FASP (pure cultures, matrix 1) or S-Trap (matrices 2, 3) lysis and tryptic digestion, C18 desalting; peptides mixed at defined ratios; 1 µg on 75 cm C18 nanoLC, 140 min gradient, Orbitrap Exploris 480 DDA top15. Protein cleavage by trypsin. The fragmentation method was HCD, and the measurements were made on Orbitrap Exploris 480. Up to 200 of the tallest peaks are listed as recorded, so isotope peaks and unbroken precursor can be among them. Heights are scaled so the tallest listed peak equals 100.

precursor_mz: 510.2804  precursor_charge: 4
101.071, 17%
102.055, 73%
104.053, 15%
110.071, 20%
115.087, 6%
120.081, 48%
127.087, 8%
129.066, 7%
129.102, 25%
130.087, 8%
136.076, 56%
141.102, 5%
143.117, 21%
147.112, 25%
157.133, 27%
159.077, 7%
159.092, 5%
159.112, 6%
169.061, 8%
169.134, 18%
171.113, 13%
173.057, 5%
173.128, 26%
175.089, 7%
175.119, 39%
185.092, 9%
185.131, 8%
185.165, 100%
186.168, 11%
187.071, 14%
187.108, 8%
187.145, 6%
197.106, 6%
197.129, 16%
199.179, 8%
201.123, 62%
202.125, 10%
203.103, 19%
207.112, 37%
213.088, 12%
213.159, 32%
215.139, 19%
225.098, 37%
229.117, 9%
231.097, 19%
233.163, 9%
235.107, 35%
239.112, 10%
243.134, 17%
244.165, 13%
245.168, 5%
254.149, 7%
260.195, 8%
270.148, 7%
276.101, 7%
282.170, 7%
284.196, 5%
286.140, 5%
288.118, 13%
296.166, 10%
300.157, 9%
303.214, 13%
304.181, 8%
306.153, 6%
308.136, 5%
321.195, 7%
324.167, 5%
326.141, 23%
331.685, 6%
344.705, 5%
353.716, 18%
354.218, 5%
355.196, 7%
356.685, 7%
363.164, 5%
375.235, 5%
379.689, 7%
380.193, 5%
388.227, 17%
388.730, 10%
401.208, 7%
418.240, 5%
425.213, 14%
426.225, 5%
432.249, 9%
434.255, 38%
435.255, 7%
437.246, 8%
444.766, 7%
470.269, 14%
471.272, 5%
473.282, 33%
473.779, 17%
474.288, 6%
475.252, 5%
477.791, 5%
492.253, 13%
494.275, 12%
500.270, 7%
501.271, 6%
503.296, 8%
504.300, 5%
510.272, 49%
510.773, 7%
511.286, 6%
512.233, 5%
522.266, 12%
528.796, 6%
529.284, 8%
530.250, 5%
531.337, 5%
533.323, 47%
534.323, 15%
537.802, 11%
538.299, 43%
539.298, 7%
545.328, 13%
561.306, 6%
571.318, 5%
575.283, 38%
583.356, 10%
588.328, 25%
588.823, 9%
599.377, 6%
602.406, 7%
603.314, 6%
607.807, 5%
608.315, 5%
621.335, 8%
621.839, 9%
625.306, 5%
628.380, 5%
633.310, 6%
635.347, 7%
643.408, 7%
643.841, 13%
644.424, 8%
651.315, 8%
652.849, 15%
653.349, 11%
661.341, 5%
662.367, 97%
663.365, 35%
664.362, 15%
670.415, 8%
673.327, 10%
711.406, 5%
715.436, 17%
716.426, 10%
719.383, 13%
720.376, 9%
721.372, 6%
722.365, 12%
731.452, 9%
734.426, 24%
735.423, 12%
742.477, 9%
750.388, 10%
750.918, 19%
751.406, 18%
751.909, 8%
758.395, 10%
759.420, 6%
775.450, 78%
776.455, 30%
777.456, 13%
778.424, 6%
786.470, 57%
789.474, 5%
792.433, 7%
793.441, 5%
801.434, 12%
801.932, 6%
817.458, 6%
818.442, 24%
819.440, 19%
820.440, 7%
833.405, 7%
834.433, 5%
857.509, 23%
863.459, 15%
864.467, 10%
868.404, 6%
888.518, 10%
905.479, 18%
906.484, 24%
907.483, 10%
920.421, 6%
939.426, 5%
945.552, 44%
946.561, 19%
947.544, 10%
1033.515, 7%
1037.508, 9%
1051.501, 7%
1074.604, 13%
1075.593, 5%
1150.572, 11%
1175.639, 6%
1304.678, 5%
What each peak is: [(175.119, "y1 +R"), (303.214, "y2 +K"), (434.255, "y3 +M"), (533.323, "y4 +V"), (662.367, "y5 +E"), (331.685, "y5²⁺"), (775.450, "y6 +L"), (388.227, "y6²⁺"), (444.766, "y7²⁺ +L"), (945.552, "y8 +G"), (473.282, "y8²⁺"), (1074.604, "y9 +E"), (537.802, "y9²⁺"), (1175.639, "y10 +T"), (588.328, "y10²⁺"), (1304.678, "y11 +E"), (652.849, "y11²⁺"), (750.918, "y13²⁺ +PV"), (801.434, "y14²⁺ +T"), (213.159, "b2 +IV"), (437.246, "b4 +SH"), (538.299, "b5 +T"), (635.347, "b6 +P"), (734.426, "b7 +V"), (863.459, "b8 +E"), (1150.572, "b11 +TEG"), (528.796, "y9-H2O²⁺"), (529.284, "y9-NH3²⁺"), (643.841, "y11-H2O²⁺"), (792.433, "y14-H2O²⁺"), (185.165, "a2"), (284.196, "int. GLL"), (288.118, "int. TEG"), (300.157, "int. EGL"), (306.153, "int. VSH-H2O"), (324.167, "int. VSH"), (425.213, "int. VSHT"), (102.055, "immonium E"), (104.053, "immonium M"), (110.071, "immonium H"), (186.168, "a2+i"), (388.730, "y6²⁺+i"), (435.255, "y3+i"), (473.779, "y8²⁺+i"), (534.323, "y4+i"), (539.298, "b5+i"), (653.349, "y11²⁺+i"), (663.365, "y5+i"), (735.423, "b7+i"), (776.455, "y6+i"), (777.456, "y6+2i"), (801.932, "y14²⁺+i"), (864.467, "b8+i"), (946.561, "y8+i")]
Best hit: IVSHTPVETEGLLEVMKR
Certainty: 99%
Other candidates: none close
Modifications: none | Chemical formula: C89H152N24O28S | Calculated monoisotopic mass: 2037.0929 Da | Mass error: -0.2 ppm | Explained intensity: 40% | Bonds covered: 15 of 17 | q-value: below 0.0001 | Precursor neutral mass: 2037.092 Da | Residues whose order the peaks leave open: I1-V2, S3-H4
Likely co-fragmented peptide: YAAGILGLDK/2 at m/z 510.79, with y1 147.112, b2 235.107, b4 363.164, y4 432.249, y5 545.328, y7 715.436, y8 786.470, y9 857.509